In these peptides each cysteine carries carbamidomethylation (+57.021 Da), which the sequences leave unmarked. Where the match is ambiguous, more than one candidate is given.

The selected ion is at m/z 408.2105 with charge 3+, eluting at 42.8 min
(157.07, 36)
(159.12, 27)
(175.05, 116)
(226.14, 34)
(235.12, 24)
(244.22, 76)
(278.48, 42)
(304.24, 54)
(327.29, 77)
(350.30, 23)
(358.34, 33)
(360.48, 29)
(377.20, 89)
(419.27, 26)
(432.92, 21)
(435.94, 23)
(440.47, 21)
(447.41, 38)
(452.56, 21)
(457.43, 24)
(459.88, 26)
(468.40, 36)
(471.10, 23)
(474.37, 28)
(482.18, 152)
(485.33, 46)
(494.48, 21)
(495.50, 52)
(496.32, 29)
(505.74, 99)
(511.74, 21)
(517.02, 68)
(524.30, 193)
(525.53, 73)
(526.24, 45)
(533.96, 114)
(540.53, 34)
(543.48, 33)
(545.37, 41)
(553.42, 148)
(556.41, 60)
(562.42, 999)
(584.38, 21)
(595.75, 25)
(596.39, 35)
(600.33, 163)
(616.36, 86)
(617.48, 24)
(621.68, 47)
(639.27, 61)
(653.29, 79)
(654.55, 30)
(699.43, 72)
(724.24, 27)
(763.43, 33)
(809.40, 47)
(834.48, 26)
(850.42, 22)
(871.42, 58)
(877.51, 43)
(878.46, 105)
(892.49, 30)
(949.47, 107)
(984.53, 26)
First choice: VGTRGLDFSDR
Est. probability: 99%
Competing matches: n/a
Error: -0.4 ppm; Explained intensity: 44%; Bond coverage: 7 of 10; From protein: Dynactin subunit 2 (DCTN2, A0A6J0SCQ9); Position in protein: 62-72; Species: Pogona vitticeps; Precursor neutral mass: 1221.610 Da; Stretches of unproven order: T3-R4, G5-L6, S9-D10
Peak identities:
157.07  b2
175.05  y1
377.20  y3
524.30  y4
533.96  y9^2
553.42  y10-18^2
562.42  y10^2
584.38  b6
639.27  y5
699.43  b7
809.40  y7

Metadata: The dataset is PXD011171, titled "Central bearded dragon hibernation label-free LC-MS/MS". Sample species: Pogona vitticeps. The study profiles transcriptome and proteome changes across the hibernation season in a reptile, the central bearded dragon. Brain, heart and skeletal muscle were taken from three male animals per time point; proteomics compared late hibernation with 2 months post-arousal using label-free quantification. Protease used: trypsin. Data were collected on Orbitrap Fusion Lumos. Expect fragment mass errors of up to 0.5 m/z.